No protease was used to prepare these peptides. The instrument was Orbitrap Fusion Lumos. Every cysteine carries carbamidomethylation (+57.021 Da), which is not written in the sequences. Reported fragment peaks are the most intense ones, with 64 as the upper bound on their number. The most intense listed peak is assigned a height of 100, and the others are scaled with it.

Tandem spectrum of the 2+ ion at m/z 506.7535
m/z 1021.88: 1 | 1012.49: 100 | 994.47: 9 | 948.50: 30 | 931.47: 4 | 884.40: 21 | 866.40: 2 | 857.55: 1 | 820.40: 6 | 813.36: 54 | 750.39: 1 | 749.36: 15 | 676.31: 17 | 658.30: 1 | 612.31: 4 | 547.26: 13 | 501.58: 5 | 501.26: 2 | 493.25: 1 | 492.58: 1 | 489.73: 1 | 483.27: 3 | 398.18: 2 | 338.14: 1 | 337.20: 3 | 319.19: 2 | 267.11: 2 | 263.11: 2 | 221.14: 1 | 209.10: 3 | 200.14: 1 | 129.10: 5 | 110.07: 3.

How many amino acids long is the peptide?
A total of 9 residues.

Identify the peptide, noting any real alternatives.
KAHEGARPM[Oxidation]
Match probability: 0.99

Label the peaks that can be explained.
{"110.07": "immonium H", "200.14": "b2", "263.11": "y2", "319.19": "b3-H2O", "337.20": "b3", "338.14": "int. AHE", "398.18": "y7-H2O++", "483.27": "y5-CH4SO", "547.26": "y5", "612.31": "y6-CH4SO", "658.30": "y6-H2O", "676.31": "y6", "749.36": "y7-CH4SO", "813.36": "y7", "820.40": "y8-CH4SO", "866.40": "y8-H2O", "884.40": "y8", "1012.49": "prec"}

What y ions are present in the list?
y2, y5, y6, y7 and y8.

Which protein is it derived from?
Coronin-1C (CORO1C, Q9ULV4, Homo sapiens), residues 214 to 222 (not unique: other genes encoding it, 1).